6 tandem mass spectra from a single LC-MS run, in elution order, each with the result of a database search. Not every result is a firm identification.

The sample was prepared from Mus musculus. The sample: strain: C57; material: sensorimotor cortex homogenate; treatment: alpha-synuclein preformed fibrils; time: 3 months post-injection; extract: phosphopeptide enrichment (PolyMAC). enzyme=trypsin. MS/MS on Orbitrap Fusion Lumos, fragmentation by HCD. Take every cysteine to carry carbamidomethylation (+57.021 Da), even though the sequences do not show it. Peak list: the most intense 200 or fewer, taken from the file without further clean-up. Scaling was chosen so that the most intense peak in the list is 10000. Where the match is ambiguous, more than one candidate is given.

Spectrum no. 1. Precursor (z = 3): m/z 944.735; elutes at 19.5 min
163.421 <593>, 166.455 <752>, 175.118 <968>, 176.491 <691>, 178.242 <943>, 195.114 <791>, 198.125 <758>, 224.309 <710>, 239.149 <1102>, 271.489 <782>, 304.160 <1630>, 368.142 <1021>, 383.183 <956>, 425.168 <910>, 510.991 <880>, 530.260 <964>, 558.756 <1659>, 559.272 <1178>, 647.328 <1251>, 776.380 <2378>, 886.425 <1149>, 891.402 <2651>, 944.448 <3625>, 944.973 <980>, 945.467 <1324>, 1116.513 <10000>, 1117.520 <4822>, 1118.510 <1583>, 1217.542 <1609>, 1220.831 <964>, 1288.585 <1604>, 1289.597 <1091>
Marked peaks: 175.118 -> y1 +R; 304.160 -> y2 +E; 647.328 -> y5 +TIE; 776.380 -> y6 +E; 891.402 -> y7 +D; 1116.513 -> y9 +PQ; 558.756 -> y9^2; 1217.542 -> y10 +T; 1288.585 -> y11 +A; 530.260 -> b6; 198.125 -> b2-H2O; 1117.520 -> y9 13C; 1289.597 -> y11 13C
Proposed peptides:
- KSADAGS[Phospho]QKDSDDSAATPQDETIEER picked at isotope +1 (very low, 25%)
- KSADAGSQKDS[Phospho]DDSAATPQDETIEER picked at isotope +1 (very low, 25%)
- KS[Phospho]ADAGSQKDSDDSAATPQDETIEER picked at isotope +1 (very low, 20%)
- KSADAGSQKDSDDS[Phospho]AATPQDETIEER picked at isotope +1 (very low, 15%)

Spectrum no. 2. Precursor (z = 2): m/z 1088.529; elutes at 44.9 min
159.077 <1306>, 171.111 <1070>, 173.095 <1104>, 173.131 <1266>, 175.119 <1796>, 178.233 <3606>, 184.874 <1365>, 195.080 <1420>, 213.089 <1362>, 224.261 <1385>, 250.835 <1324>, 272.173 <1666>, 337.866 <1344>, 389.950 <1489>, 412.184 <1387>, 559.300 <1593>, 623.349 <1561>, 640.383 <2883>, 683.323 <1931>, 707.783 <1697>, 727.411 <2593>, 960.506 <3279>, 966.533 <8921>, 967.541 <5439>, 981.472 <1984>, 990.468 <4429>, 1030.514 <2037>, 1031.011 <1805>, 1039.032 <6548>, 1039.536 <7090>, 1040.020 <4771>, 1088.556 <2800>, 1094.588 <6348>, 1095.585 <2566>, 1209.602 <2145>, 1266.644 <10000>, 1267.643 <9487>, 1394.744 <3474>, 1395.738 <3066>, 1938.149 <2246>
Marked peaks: 175.119 -> y1 +R; 640.383 -> y6; 727.411 -> y7 +S; 966.533 -> y10 +PAA; 1094.588 -> y11 +Q; 1209.602 -> y12 +D; 1266.644 -> y13 +G; 1394.744 -> y14 +K; 159.077 -> b2 +SA; 623.349 -> y6-NH3; 683.323 -> b7-H3PO4; 1039.032 -> precursor-H3PO4^2; 412.184 -> int DQPA; 967.541 -> y10 13C; 1039.536 -> precursor-H3PO4^2 13C; 1095.585 -> y11 13C; 1267.643 -> y13 13C; 1395.738 -> y14 13C
Proposed peptides:
- SAS[Phospho]DINLKGDQPAASPGPTLR picked at isotope +1 (low, 60%)
- S[Phospho]ASDINLKGDQPAASPGPTLR picked at isotope +1 (very low, 30%)

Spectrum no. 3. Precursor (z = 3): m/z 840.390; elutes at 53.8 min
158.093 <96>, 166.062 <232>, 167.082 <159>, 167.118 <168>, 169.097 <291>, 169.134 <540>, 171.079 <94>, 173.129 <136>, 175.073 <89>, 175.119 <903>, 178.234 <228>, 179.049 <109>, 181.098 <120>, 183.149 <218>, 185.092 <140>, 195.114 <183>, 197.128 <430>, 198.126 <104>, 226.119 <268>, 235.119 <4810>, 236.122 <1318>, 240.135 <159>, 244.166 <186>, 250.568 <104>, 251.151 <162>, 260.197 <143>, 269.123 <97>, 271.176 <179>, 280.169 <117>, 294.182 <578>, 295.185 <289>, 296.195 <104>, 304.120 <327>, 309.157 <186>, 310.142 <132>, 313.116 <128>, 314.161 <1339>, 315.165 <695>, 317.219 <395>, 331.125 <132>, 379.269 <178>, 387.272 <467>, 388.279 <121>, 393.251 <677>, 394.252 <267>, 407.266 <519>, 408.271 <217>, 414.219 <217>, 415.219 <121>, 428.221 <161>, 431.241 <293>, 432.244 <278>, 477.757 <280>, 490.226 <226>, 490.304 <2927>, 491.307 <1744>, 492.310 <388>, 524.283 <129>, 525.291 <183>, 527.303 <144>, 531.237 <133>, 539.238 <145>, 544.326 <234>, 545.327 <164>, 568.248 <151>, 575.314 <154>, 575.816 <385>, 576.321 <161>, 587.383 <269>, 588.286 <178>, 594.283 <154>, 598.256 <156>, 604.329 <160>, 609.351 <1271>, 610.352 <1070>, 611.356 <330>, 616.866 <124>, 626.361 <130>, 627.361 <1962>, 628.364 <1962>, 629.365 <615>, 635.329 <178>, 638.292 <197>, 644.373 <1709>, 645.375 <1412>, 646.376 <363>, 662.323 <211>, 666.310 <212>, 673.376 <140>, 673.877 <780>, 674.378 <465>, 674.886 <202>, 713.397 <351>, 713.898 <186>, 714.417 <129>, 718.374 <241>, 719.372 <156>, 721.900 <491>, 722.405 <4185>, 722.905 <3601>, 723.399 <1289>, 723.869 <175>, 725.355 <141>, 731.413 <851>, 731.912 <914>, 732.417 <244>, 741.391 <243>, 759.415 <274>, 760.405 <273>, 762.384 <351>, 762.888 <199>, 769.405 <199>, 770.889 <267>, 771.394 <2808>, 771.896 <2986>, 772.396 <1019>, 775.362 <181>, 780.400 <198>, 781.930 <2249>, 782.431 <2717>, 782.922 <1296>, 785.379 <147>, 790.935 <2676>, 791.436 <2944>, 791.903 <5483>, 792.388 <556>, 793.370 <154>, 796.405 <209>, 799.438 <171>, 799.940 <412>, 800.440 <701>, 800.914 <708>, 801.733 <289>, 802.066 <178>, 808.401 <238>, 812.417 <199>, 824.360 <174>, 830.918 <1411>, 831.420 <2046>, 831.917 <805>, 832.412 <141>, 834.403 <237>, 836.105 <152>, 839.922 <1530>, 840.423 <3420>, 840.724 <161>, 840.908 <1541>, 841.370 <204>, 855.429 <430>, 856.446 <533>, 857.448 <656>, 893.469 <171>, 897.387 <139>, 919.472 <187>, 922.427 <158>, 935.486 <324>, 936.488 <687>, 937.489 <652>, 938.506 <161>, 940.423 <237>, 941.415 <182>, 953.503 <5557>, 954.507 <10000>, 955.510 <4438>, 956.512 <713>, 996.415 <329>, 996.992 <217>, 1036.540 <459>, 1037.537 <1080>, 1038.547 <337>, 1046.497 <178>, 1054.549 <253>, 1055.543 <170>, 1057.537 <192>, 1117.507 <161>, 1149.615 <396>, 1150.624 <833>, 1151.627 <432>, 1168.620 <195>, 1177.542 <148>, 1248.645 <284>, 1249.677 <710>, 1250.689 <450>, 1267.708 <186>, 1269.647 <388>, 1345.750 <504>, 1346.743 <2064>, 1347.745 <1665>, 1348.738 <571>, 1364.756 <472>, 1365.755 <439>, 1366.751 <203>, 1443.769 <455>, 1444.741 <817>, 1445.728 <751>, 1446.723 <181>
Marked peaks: 260.197 -> y2 +IK; 317.219 -> y3 +G; 604.329 -> y6 +ATD; 718.374 -> y7 +N; 855.429 -> y8 +H; 428.221 -> y8^2; 954.507 -> y9 +V; 477.757 -> y9^2; 175.073 -> b2 +SS; 936.488 -> y9-H2O; 1036.540 -> y10-NH3; 796.405 -> y15-H3PO4^2; 331.125 -> b4-H2O; 940.423 -> b9-H2O; 1177.542 -> b22-H2O^2; 719.372 -> y7 13C; 937.489 -> y9-H2O 13C; 955.510 -> y9 13C; 956.512 -> y9 13C2; 1037.537 -> y10-NH3 13C; 1038.547 -> y10-NH3 13C2
Proposed peptides:
- SSSSVHLMEPQT[Phospho]TVVHNATDGIK picked at isotope +1 (very low, 30%)
- SSSSVHLMEPQTT[Phospho]VVHNATDGIK picked at isotope +1 (very low, 5%)

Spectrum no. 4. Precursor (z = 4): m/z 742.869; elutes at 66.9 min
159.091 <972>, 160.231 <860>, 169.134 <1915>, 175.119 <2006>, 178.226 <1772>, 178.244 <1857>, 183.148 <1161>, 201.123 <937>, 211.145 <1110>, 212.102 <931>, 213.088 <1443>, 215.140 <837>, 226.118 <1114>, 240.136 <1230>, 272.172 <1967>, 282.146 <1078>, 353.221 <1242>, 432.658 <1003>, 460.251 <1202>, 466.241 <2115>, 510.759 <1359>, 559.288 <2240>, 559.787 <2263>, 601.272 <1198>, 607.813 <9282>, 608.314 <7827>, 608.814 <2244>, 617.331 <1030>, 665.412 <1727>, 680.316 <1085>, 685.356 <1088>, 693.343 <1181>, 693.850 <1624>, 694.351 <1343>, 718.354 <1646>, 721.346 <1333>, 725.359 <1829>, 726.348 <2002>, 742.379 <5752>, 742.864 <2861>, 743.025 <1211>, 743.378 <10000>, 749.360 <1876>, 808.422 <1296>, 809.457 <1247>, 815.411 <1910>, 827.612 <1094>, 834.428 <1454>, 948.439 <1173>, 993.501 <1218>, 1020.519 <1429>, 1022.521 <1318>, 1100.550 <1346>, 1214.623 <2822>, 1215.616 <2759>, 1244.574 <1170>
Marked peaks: 175.119 -> y1 +R; 466.241 -> y4 +GFS; 808.422 -> y7 +KVD; 1020.519 -> y9 +PD; 510.759 -> y9^2; 559.288 -> y10^2 +P; 1214.623 -> y11 +P; 607.813 -> y11^2; 211.145 -> b2 +LP; 1100.550 -> y10-NH3; 834.428 -> b9-H2O; 183.148 -> a2; 559.787 -> y10^2 13C; 608.314 -> y11^2 13C; 608.814 -> y11^2 13C2
Proposed peptides:
- LPPASTPTSPSSPGLS[Phospho]PVPPPDKVDGFSR picked at isotope +1 (very low, 20%)
- LPPASTPTS[Phospho]PSSPGLSPVPPPDKVDGFSR picked at isotope +1 (very low, 20%)
- LPPASTPTSPSS[Phospho]PGLSPVPPPDKVDGFSR picked at isotope +1 (very low, 15%)
- LPPAST[Phospho]PTSPSSPGLSPVPPPDKVDGFSR picked at isotope +1 (very low, 15%)

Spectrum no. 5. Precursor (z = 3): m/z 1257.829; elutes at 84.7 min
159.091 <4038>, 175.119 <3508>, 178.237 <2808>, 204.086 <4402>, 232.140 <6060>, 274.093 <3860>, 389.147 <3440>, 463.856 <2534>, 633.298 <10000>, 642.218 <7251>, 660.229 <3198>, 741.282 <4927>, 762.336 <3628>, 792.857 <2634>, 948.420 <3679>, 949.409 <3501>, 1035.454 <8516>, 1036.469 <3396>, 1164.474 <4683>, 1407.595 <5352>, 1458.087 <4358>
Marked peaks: 175.119 -> y1 +R; 232.140 -> y2 +G; 633.298 -> y7; 762.336 -> y8 +E; 948.420 -> y9 +W; 1035.454 -> y10 +S; 1164.474 -> y11 +E; 1407.595 -> y13 +GW; 660.229 -> b6-H3PO4; 389.147 -> int DSW; 159.091 -> imm(W)
Proposed peptides:
- S[Phospho]SDSWDVWGSGSASNNKNSNSDGWESWEGASGEGR picked at isotope +2 (very low, 20%)
- SSDS[Phospho]WDVWGSGSASNNKNSNSDGWESWEGASGEGR picked at isotope +2 (very low, 20%)
- SS[Phospho]DSWDVWGSGSASNNKNSNSDGWESWEGASGEGR picked at isotope +2 (very low, 15%)
- SSDSWDVWGSGSAS[Phospho]NNKNSNSDGWESWEGASGEGR picked at isotope +2 (very low, 5%)

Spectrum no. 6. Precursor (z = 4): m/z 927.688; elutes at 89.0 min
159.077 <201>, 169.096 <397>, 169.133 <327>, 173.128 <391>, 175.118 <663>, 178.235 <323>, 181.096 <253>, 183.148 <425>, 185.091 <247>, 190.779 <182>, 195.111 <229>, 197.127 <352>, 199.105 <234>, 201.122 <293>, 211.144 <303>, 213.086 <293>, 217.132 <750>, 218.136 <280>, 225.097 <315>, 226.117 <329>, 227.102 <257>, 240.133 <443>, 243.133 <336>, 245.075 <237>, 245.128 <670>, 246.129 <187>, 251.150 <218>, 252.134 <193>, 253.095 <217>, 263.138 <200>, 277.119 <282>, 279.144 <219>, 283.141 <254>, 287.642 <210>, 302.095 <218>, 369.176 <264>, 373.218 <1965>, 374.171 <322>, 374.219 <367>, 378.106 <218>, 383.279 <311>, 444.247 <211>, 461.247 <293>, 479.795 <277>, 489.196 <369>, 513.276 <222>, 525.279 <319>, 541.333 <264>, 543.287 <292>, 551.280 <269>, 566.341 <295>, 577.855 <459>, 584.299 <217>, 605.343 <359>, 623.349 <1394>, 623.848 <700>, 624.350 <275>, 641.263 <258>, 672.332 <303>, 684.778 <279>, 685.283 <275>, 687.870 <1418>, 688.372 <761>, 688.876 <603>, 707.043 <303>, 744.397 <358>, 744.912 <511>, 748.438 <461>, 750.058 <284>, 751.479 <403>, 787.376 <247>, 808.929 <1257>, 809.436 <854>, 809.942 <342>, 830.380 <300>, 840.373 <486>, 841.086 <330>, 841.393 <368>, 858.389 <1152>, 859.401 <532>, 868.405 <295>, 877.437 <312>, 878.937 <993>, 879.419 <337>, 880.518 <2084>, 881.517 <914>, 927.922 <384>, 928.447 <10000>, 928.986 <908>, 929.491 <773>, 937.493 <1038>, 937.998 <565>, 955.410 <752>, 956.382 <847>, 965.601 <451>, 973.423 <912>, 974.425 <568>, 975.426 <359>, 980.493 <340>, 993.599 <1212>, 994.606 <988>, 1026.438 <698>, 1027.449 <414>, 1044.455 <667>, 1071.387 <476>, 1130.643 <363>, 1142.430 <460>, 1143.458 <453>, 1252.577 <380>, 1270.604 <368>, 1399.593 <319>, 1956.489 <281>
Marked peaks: 175.118 -> y1 +R; 373.218 -> y3 +PT; 641.263 -> y5 +S[Phospho]T; 956.382 -> y8 +GEE; 1071.387 -> y9 +N[Deamidated]; 1142.430 -> y10 +A; 383.279 -> b3 +LLR; 751.479 -> b7; 880.518 -> b8 +E; 993.599 -> b9 +L; 1130.643 -> b10 +H; 623.349 -> b11^2 +D; 687.870 -> b12^2 +E; 744.397 -> b13^2 +L; 808.929 -> b14^2 +E; 937.493 -> b16^2 +KE; 543.287 -> y5-H3PO4; 672.332 -> y6-H3PO4; 858.389 -> y8-H3PO4; 973.423 -> y9-H3PO4; 1044.455 -> y10-H3PO4; 173.128 -> int SL-CO; 181.096 -> int TP-H2O; 185.091 -> int PS; 199.105 -> int TP; 201.122 -> int SL; 217.132 -> int PF-CO; 227.102 -> int EP; 243.133 -> int EL; 245.075 -> int DE; 245.128 -> int PF; 251.150 -> int LH; 277.119 -> int FE; 302.095 -> int EDG; 374.171 -> int EPF; 489.196 -> int PFED; 218.136 -> int PF-CO 13C; 246.129 -> int PF 13C; 374.219 -> y3 13C; 623.848 -> b11^2 13C; 624.350 -> b11^2 13C2; 688.372 -> b12^2 13C; 688.876 -> b12^2 13C2; 809.436 -> b14^2 13C; 809.942 -> b14^2 13C2; 881.517 -> b8 13C; 937.998 -> b16^2 13C; 974.425 -> y9-H3PO4 13C; 975.426 -> y9-H3PO4 13C2; 994.606 -> b9 13C
Proposed peptides:
- LLRPSLAELHDELEKEPFEDGFAN[Deamidated]GEES[Phospho]TPTR (fairly high, 90%)
Mods: deamidation on N24 and phosphorylation on S28
Calculated monoisotopic mass: 3706.7040 Da